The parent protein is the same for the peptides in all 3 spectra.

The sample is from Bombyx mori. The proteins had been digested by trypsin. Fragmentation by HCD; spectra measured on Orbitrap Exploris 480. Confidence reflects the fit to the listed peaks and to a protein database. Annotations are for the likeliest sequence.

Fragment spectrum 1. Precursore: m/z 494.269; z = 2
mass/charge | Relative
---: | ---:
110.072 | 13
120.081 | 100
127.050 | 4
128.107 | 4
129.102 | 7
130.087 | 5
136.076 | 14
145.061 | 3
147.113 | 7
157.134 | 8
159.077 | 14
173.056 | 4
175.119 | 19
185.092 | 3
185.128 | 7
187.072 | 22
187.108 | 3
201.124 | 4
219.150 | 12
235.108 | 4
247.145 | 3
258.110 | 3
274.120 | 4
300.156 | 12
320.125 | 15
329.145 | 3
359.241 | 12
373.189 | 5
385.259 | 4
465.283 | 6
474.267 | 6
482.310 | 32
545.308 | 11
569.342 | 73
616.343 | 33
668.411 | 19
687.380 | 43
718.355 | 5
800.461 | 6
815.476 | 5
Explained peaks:
y1	175.119
y3	385.259
y4	482.310
y5	569.342
y6	668.411
y7	815.476
b2	173.056
b3	320.125
y4-NH3	465.283
a2	145.061
int(SP)	185.092
int(VS)	187.108
int(FV-CO)	219.150
int(FV)	247.145
F immonium	120.081
Ranked matches:
1. GDFVSPPLR, probability 0.99

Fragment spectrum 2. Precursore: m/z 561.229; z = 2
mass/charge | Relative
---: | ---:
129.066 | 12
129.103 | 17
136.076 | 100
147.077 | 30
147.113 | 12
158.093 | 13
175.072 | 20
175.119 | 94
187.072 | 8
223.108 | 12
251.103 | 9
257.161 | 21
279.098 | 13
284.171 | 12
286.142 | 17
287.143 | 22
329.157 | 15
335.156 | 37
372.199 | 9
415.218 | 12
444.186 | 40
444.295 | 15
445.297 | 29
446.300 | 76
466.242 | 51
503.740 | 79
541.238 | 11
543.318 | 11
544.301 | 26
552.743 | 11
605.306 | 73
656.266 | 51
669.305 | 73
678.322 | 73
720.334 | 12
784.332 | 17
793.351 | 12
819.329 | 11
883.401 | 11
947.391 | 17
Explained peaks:
y1	175.119
y5	669.305
y5^2+	335.156
y6	784.332
y7	947.391
b2	175.072
y1-NH3	158.093
y5-CH4SO	605.306
y6-CH4SO	720.334
y7-CH4SO	883.401
a2	147.077
Y immonium	136.076
Ranked matches:
1. SSYDPM[Oxidation]YSR, probability 0.90

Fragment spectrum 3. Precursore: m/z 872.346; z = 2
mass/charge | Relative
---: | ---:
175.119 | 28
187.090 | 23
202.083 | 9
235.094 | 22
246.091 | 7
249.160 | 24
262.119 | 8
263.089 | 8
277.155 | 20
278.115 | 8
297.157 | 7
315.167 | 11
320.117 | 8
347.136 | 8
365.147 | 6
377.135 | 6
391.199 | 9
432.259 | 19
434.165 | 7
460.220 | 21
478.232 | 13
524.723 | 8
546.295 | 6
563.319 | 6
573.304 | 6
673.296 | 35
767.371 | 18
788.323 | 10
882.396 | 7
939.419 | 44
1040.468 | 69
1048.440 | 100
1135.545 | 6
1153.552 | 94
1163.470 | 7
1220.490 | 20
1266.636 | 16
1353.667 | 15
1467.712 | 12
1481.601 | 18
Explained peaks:
y1	175.119
y5	673.296
y6	788.323
y8	1048.440
y8^2+	524.723
y9	1163.470
y10	1220.490
y13	1481.601
b2	263.089
b4	377.135
a2	235.094
int(MGG)	246.091
int(GGF)	262.119
Ranked matches:
1. MMGGFGDPYDGYYDR, probability 0.99

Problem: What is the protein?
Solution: Lark-PA (lark, Q5I7M6).

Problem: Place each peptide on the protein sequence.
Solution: MMGGFGDPYDGYYDR (217-231), GDFVSPPLR (264-272), SSYDPMYSR (294-302).

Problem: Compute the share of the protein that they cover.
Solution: 10% (33 of 343 residues).